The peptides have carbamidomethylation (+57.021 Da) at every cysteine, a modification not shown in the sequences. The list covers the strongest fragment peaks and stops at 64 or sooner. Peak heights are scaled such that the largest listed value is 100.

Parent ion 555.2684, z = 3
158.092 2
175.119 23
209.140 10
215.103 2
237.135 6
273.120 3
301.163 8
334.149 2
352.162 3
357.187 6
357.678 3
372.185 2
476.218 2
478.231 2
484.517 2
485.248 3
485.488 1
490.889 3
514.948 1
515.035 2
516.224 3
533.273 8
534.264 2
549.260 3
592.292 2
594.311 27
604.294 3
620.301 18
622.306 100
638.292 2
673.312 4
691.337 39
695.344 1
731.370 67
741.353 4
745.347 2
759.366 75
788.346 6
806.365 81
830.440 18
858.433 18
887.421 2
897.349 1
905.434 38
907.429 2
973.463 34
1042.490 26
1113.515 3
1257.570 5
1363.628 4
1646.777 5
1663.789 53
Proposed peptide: GSRPSHHVDASGSVDR (prob. 0.99)
Chemical formula: C66H106N26O25; Theoretical neutral mass: 1662.7822 Da; Precursor error: +0.7 ppm; Explained intensity: 94%; Backbone bonds with an ion: 10 of 15; Source protein: 40S ribosomal protein S19 (SMACR_02105, A0A8S8ZGC6); Location: 87-102; Protein's organism: Sordaria macrospora; Precursor neutral mass: 1662.783 Da
Peak annotations: {"y(1)-NH3": 158.092, "y(1)": 175.119, "int HV-CO": 209.140, "int VD": 215.103, "int HV": 237.135, "y(2)-NH3": 273.120, "b(3)": 301.163, "int HVD": 352.162, "y(3)-NH3": 372.185, "b(9)-H2O++": 478.231, "b(5)": 485.248, "y(5)": 533.273, "parent-H2O+++": 549.260, "a(6)": 594.311, "b(6)-H2O": 604.294, "y(6)": 620.301, "b(6)": 622.306, "b(13)++": 638.292, "y(13)-H2O++": 673.312, "y(7)": 691.337, "a(7)": 731.370, "b(7)-H2O": 741.353, "b(15)++": 745.347, "b(7)": 759.366, "y(8)": 806.365, "a(8)": 830.440, "b(8)": 858.433, "y(9)-H2O": 887.421, "y(9)": 905.434, "b(9)": 973.463, "y(10)": 1042.490, "b(11)-H2O": 1113.515, "b(13)-H2O": 1257.570, "y(13)": 1363.628, "parent": 1663.789}

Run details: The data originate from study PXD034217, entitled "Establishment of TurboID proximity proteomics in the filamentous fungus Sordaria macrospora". Source species: Sordaria macrospora. Sample details: material: mycelium; medium: Sordaria Westergaard's medium with 50 nM biotin and 40 mg/L arginine; time: 4 days growth; treatment: biotin boost 10 µM, 30 min; extract: biotin affinity purification (Strep-Tactin). Proteolytic enzyme: trypsin. Note that the instrument was Q Exactive HF. Multiply charged fragments may be listed at their singly charged m/z, since the data were charge-deconvoluted.